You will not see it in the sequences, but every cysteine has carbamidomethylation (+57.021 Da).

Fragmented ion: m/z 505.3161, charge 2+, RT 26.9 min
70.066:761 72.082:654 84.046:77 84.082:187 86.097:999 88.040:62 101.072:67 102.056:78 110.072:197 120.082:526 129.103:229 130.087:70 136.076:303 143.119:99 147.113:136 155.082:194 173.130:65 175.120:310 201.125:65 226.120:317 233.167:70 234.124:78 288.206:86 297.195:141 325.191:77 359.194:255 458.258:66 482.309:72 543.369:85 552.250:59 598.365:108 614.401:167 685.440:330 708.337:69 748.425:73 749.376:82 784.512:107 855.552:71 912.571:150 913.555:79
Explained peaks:
mz,ion
175.120,y1 +R
288.206,y2 +L
543.369,y5 +AAI
614.401,y6 +A
685.440,y7 +A
784.512,y8 +V
855.552,y9 +A
912.571,y10 +G
155.082,b2 +PG
226.120,b3 +A
325.191,b4 +V
297.195,a4
70.066,imm. P
72.082,imm. V
86.097,imm. L/I
Top hit: PGAVAAAAILR (prob. 0.99)
PTMs: none | Monoisotopic mass: 1008.6080 Da | Backbone bonds with an ion: 8 of 10 | Source protein: Triokinase/FMN cyclase (TKFC, Q3LXA3) | Location: 557-567 | Termini: one end was not made by the enzyme | Residues the ladder does not order: A7-I9

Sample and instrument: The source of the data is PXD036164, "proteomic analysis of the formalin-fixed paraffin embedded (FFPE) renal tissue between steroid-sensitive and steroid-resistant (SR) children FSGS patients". Organism(s): Homo sapiens. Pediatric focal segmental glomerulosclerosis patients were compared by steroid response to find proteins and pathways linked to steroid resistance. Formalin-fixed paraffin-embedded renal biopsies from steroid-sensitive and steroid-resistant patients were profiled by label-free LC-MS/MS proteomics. The sample: material: kidney biopsy, formalin-fixed paraffin-embedded; clinical group: focal segmental glomerulosclerosis (children). Peptides were generated by digestion with trypsin. Mass spectrometer: Q Exactive HF. Fragmentation method: HCD.